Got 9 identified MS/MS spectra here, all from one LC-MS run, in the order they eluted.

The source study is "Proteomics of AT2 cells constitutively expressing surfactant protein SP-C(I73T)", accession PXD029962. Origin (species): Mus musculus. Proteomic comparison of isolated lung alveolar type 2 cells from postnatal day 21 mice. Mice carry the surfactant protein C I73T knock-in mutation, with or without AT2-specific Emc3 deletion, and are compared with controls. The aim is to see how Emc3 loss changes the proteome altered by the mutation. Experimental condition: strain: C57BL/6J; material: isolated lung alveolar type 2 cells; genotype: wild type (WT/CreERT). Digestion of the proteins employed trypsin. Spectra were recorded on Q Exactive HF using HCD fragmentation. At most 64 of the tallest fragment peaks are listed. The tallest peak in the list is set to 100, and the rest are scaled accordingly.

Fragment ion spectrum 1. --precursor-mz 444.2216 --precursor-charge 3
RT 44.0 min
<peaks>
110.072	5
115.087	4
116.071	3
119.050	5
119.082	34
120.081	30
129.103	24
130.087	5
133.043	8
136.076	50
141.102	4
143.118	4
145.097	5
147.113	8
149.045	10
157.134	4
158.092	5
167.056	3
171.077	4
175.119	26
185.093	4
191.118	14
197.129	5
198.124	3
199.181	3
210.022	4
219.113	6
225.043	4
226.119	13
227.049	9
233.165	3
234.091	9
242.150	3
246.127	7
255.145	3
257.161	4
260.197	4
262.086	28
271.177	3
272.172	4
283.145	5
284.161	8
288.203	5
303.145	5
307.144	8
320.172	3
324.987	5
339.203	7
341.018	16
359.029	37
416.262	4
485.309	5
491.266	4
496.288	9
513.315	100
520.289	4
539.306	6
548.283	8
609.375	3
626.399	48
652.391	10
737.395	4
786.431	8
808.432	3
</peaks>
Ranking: {"YRVEYEALC[+57.0215]K": "probable, 90%"}
Theoretical neutral mass: 1329.6387 Da
Source protein: Intraflagellar transport protein 20 homolog (Ift20, Q61025)
Species: Mus musculus
Annotated peaks:
y1: 147.11
y2: 307.14
y4: 491.27
b2: 320.17
b4: 548.28
y1-H2O: 129.10
y1-NH3: 130.09
b2-NH3: 303.15
a4: 520.29
Imm-C(cam): 133.04
Imm-Y: 136.08
Probably co-isolated: TC[+57.0215]LPQIR, charge 2, m/z 444.24; its peaks: y1 175.12, b2 262.09, y2 288.20, y3 416.26, y4 513.32, y5 626.40, y6 786.43

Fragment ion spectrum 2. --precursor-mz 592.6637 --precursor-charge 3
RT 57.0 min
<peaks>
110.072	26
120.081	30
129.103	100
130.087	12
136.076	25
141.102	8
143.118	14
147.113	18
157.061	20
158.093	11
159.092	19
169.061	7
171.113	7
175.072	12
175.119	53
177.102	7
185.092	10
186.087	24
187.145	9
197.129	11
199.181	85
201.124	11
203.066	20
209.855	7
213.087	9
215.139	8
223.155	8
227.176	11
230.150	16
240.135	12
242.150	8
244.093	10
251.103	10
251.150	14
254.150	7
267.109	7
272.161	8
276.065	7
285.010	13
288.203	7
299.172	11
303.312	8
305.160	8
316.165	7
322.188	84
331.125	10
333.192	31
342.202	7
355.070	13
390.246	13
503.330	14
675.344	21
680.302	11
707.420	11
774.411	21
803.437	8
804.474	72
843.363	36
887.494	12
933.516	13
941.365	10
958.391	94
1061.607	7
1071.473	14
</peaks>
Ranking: {"SDQLGITKEPGFISKR": "secure, 99%"}
Theoretical neutral mass: 1774.9577 Da
Source protein: Nuclear protein MDM1 (Mdm1, Q9D067)
Species: Mus musculus
Annotated peaks:
y1: 175.12
y3: 390.25
y4: 503.33
y6: 707.42
y7: 804.47
y8: 933.52
y9: 1061.61
b2: 203.07
b3: 331.13
y1-NH3: 158.09
a2: 175.07
int GIT-H2O: 254.15
int GIT: 272.16
int QLG: 299.17
Imm-F: 120.08
Probably co-isolated: IIDYNEDFR, charge 2, m/z 592.79; its peaks: b2 227.18, y2 322.19, b3 342.20, y5 680.30, y6 843.36, y7 958.39, y8 1071.47

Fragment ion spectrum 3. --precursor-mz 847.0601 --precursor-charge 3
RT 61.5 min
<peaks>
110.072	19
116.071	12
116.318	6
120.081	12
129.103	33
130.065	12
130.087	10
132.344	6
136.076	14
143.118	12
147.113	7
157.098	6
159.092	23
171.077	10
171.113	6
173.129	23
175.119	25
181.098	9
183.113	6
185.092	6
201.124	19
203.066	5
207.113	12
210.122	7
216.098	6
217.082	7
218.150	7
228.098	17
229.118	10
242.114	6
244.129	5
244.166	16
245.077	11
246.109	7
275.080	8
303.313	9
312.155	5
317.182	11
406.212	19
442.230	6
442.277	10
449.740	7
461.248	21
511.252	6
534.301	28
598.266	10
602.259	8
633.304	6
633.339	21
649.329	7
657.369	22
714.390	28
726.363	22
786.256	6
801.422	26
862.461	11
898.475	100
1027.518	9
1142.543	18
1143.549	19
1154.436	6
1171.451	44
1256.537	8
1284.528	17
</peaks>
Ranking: {"GLNTSHESDDDILDEPSGPVGTQR": "probable, 90%"}
Theoretical neutral mass: 2538.1470 Da
Source protein: Rho guanine nucleotide exchange factor 16 (Arhgef16, Q3U5C8)
Species: Mus musculus
Annotated peaks:
y1: 175.12
y4: 461.25
y6: 657.37
y7: 714.39
y8: 801.42
y9: 898.48
y9++: 449.74
y10: 1027.52
y11: 1142.54
b2: 171.11
b11: 1171.45
b12: 1284.53
a2: 143.12
a12: 1256.54
int PSG: 242.11
Imm-H: 110.07
y11 iso1: 1143.55

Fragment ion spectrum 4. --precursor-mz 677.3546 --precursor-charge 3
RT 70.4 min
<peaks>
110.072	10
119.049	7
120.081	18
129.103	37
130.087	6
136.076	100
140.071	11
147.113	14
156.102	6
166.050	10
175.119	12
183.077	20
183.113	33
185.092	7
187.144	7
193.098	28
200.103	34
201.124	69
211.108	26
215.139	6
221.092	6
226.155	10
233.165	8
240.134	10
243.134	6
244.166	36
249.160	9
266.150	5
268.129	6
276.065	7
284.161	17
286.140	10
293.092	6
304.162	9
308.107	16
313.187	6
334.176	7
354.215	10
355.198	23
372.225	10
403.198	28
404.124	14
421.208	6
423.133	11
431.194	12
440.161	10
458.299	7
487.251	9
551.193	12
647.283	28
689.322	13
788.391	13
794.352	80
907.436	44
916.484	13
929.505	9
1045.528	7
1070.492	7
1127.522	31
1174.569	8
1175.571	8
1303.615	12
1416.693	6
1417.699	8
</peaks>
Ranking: {"AQLSTILEEEKVQQEER": "probable, 90%"}
Theoretical neutral mass: 2029.0328 Da
Source protein: Focal adhesion kinase 1 (Ptk2, P34152)
Species: Mus musculus
Annotated peaks:
y1: 175.12
y2: 304.16
y5: 689.32
y6: 788.39
y7: 916.48
y8: 1045.53
y9: 1174.57
y10: 1303.62
y11: 1416.69
b2: 200.10
b3: 313.19
b2-NH3: 183.08
y9 iso1: 1175.57
y11 iso1: 1417.70
Probably co-isolated: EVGYIFC[+57.0215]DQPK, charge 2, m/z 678.32; its peaks: y1 147.11, y2 244.17, b3 286.14, y3 372.23, y4 487.25, y5 647.28, y6 794.35, y7 907.44, y8 1070.49, y9 1127.52

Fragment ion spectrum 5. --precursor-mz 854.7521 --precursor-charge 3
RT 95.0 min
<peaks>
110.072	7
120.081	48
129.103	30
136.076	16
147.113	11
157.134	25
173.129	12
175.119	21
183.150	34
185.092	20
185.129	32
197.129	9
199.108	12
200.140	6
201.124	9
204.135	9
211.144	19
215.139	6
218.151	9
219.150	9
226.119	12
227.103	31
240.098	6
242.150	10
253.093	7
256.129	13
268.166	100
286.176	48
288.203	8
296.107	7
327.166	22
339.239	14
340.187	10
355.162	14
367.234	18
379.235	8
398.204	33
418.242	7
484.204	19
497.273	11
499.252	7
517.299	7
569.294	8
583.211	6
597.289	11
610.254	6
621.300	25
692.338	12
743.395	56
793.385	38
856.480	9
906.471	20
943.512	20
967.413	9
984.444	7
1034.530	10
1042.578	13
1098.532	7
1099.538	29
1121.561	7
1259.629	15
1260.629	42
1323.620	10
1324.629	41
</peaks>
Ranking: {"FVQGSTTALVC[+57.0215]YNSQITAPYADR": "probable, 90%"}
Theoretical neutral mass: 2561.2220 Da
Source protein: Junctional adhesion molecule A (F11r, O88792)
Species: Mus musculus
Annotated peaks:
y1: 175.12
y5: 621.30
y6: 692.34
y7: 793.39
y8: 906.47
y9: 1034.53
y10: 1121.56
a2: 219.15
Imm-F: 120.08
Imm-Y: 136.08

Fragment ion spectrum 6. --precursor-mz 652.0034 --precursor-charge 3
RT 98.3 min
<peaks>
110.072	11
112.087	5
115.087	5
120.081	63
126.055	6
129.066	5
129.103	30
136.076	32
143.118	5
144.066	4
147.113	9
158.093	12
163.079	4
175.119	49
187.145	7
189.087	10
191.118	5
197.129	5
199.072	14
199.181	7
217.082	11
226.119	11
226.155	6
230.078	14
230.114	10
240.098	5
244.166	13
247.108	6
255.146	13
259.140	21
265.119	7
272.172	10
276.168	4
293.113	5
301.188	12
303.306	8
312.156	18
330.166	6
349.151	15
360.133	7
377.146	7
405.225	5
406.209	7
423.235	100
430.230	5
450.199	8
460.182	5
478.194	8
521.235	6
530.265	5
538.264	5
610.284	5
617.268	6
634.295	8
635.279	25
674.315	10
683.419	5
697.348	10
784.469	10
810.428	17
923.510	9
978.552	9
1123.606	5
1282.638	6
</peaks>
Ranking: {"DTLITQC[+57.0215]AQILAC[+57.0215]YRK": "probable, 90%"}
Theoretical neutral mass: 1952.9812 Da
Source protein: SEC24 homolog C, COPII coat complex component (Sec24c, G3X972)
Species: Mus musculus
Annotated peaks:
y1: 147.11
y5: 697.35
y6: 810.43
y7: 923.51
y10: 1282.64
b2: 217.08
b3: 330.17
y1-H2O: 129.10
b2-H2O: 199.07
b3-H2O: 312.16
a2: 189.09
Imm-R-NH3: 112.09
Imm-Y: 136.08

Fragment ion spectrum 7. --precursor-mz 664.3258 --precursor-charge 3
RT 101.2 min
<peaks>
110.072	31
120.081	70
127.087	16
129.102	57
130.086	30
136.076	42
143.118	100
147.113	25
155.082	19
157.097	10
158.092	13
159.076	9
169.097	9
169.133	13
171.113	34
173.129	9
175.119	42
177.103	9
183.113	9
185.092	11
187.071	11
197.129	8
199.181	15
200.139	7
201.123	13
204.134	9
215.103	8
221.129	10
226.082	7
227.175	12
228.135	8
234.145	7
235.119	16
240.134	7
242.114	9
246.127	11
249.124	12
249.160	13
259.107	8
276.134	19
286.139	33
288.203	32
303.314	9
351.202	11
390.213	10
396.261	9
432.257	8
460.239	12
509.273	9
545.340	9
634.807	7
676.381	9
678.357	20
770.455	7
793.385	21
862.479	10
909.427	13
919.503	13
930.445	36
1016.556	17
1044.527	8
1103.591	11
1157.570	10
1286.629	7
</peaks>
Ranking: {"GLDATTFQNIHDFNELR": "secure, 99%"}
Theoretical neutral mass: 1989.9545 Da
Source protein: Centrosome and spindle pole associated protein 1 (Cspp1, B2RX88)
Species: Mus musculus
Annotated peaks:
y1: 175.12
y2: 288.20
y5: 678.36
y6: 793.39
y7: 930.45
y9: 1157.57
b2: 171.11
b3: 286.14
y1-NH3: 158.09
y10-NH3++: 634.81
a2: 143.12
int DA-CO: 159.08
int DA: 187.07
int NI-CO: 200.14
int TF-CO: 221.13
int NI: 228.14
int TF: 249.12
int FQ: 276.13
Imm-H: 110.07
Imm-F: 120.08

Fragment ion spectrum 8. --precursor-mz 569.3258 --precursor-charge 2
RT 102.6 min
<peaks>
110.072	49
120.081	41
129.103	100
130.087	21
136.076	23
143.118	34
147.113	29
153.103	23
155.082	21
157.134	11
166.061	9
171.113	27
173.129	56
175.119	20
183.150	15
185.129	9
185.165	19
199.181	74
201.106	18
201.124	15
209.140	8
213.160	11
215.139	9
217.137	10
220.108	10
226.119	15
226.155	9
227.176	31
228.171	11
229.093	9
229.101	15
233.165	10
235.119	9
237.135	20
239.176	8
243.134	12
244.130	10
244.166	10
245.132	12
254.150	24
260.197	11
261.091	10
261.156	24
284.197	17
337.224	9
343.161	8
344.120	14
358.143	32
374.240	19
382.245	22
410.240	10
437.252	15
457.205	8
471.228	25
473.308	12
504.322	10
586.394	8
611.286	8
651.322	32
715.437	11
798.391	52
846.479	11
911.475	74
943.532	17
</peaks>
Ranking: {"IILFSNQFR": "secure, 98%"}
Theoretical neutral mass: 1136.6342 Da
Source protein: Calcium-binding protein 39-like (Cab39l, Q9DB16)
Species: Mus musculus
Annotated peaks:
y1: 175.12
y5: 651.32
y6: 798.39
y7: 911.48
b2: 227.18
a2: 199.18
Imm-F: 120.08
Probably co-isolated: VAIVKPGVPMEIVLNK, charge 3, m/z 569.68; its peaks: y1 147.11, b2 171.11, y2 261.16, b3 284.20, y3 374.24, y4 473.31, y5 586.39, y6 715.44, y7 846.48, y8 943.53

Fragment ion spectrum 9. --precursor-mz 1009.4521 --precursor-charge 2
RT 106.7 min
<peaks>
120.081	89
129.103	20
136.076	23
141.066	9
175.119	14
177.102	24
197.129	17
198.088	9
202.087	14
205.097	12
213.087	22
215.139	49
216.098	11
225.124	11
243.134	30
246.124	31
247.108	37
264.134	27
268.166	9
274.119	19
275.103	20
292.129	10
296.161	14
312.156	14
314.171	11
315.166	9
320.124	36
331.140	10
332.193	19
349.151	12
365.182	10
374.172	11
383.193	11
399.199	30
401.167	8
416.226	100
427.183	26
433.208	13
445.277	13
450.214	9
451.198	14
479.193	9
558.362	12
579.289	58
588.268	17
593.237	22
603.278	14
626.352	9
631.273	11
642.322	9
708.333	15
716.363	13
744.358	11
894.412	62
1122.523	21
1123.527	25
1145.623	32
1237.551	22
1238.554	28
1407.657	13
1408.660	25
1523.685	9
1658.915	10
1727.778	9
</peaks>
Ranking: {"QYGFDGLDLDWEYPGSR": "secure, 99%"}
Theoretical neutral mass: 2016.8854 Da
Annotated peaks:
y1: 175.12
y4: 416.23
y5: 579.29
y6: 708.33
y7: 894.41
y9: 1122.52
y10: 1237.55
y12: 1407.66
b2: 292.13
b3: 349.15
y4-NH3: 399.20
b2-H2O: 274.12
b2-NH3: 275.10
b3-H2O: 331.14
b4-NH3: 479.19
b5-H2O: 593.24
a2: 264.13
int GF-CO: 177.10
int GF: 205.10
int GFD: 320.12
int DGLD: 401.17
int FDGL: 433.21
Imm-F: 120.08
Imm-Y: 136.08
y9 iso1: 1123.53
y10 iso1: 1238.55